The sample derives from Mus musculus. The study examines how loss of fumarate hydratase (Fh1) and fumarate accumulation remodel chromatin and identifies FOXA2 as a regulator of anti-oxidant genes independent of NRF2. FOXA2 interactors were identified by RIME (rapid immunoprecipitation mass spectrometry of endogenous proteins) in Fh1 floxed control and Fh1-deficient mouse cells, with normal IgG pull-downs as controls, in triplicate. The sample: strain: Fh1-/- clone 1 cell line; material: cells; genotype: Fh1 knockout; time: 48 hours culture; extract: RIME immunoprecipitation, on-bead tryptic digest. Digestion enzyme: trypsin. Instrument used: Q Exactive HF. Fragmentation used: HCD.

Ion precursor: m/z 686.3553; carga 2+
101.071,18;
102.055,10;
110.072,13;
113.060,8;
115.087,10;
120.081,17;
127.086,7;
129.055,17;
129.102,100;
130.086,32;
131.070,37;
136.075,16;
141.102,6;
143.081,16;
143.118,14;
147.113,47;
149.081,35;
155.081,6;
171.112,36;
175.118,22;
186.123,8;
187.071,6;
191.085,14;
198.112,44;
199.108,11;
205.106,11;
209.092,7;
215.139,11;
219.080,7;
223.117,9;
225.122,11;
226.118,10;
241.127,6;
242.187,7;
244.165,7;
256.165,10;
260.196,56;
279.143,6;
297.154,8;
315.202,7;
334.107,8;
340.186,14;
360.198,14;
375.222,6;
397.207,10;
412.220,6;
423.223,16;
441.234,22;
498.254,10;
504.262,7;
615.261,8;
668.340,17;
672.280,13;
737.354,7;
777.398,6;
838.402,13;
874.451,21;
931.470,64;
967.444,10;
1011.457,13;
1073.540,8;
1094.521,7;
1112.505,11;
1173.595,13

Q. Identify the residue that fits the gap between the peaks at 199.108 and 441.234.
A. It works out to 242.126, which fits lysine (K) with glutarylation (residue mass 242.127).

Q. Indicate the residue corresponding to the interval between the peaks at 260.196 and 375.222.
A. Gap: 115.026 | Match: aspartate (D) | Residue mass: 115.027

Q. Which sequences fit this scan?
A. TPK[Glutaryl]GPSSVEDIK
Est. probability: 0.90

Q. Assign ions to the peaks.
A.
102.055	imm E
129.102	y1-H2O
130.086	y1-NH3
147.113	y1
171.112	a2
199.108	b2
242.187	y2-H2O
260.196	y2
375.222	y3
397.207	int. PK[Glutaryl]G
423.223	b3-H2O
441.234	b3
498.254	b4
504.262	y4
615.261	int. PSSVED
777.398	y7
874.451	y8
931.470	y9
1112.505	b10
1173.595	y10